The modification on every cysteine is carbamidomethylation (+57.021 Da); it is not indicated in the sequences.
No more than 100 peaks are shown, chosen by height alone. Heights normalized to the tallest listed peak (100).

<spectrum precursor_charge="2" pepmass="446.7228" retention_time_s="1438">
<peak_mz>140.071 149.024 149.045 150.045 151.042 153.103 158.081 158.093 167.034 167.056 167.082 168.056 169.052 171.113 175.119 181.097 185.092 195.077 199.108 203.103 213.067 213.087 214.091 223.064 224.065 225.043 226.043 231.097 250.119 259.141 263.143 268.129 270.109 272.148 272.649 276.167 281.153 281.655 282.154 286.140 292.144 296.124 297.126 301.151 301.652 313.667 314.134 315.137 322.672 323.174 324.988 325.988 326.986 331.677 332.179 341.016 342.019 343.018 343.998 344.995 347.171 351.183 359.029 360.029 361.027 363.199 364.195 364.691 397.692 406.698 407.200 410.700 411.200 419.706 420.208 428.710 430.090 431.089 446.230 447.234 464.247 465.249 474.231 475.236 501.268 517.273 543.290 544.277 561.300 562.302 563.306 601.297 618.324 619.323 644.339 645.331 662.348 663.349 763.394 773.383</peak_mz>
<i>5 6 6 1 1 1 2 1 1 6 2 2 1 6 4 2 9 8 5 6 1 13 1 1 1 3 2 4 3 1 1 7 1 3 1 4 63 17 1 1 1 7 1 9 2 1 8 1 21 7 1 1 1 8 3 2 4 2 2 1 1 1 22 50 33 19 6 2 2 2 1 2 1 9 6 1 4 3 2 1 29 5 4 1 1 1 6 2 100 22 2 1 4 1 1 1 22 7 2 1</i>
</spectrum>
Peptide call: ETTPTSTR
P(correct): 99%
PTMs: none | Formula: C35H61N11O16 | Precursor error: +1.4 ppm | Intensity explained: 61% | Protein match: Transmembrane protein 51 (TMEM51, Q9NW97) | Protein positions: 169-176 | Residues whose order the peaks leave open: none
Marked peaks: 158.09 is y1-NH3 | 171.11 is internal-TP-CO | 175.12 is y1 | 181.10 is internal-TP-H2O | 199.11 is internal-TP | 203.10 is a2 | 213.09 is b2-H2O | 214.09 is b2-H2O iso1 | 231.10 is b2 | 259.14 is y2-NH3 | 268.13 is internal-PTS-H2O | 272.15 is y5-H2O++ | 272.65 is y5-H2O++ iso1 | 276.17 is y2 | 281.15 is y5++ | 281.66 is y5++ iso1 | 282.15 is y5++ iso2 | 286.14 is internal-PTS | 314.13 is b3-H2O | 315.14 is b3-H2O iso1 | 322.67 is y6-H2O++ | 323.17 is y6-H2O++ iso1 | 331.68 is y6++ | 332.18 is y6++ iso1 | 363.20 is y3 | 464.25 is y4 | 465.25 is y4 iso1 | 543.29 is y5-H2O | 544.28 is y5-NH3 | 561.30 is y5 | 562.30 is y5 iso1 | 563.31 is y5 iso2 | 644.34 is y6-H2O | 662.35 is y6 | 663.35 is y6 iso1 | 763.39 is y7

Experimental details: Organism of origin: Homo sapiens. Fragmentation method: HCD.